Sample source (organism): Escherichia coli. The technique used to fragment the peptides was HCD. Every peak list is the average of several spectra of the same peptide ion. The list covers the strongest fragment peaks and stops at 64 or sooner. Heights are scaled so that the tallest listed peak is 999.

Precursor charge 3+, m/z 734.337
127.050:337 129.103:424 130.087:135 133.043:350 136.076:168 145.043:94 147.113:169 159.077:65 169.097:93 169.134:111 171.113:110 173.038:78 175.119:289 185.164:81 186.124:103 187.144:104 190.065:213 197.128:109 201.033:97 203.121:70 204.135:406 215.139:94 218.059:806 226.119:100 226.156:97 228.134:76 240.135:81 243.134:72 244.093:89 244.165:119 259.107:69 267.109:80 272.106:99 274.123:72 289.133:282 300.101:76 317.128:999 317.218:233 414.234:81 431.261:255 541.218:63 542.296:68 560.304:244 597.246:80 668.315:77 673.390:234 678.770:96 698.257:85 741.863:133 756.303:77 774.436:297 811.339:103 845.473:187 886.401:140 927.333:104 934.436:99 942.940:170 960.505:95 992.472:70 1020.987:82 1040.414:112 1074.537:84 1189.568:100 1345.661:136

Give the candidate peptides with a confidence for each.
C(cam)GVLC(cam)EHGVDNDATLENLGK
Confidence: 0.99

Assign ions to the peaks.
ion	m/z
y1	147.11
y2	204.14
y3	317.22
y4	431.26
y5	560.30
y6	673.39
y7	774.44
y8	845.47
y9	960.51
y10	1074.54
y11	1189.57
y13	1345.66
y14++	741.86
y16++	886.40
y17++	942.94
y18++	992.47
y19++	1020.99
b2	218.06
b3	317.13
b12++	678.77
y1-H2O	129.10
y1-NH3	130.09
y2-H2O	186.12
y4-NH3	414.23
y5-H2O	542.30
y17-NH3++	934.44
b14-NH3++	756.30
a1	133.04
a2	190.07
a3	289.13
internal LG	171.11
internal TL-CO	187.14
internal TL-H2O	197.13
internal TL	215.14
internal NL	228.13
internal LE	243.13
internal EN	244.09
internal EH	267.11
internal LC(cam)	274.12

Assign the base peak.
m/z 317.128 is due to b3, that is, the first 3 residues (CGV), charge 1+.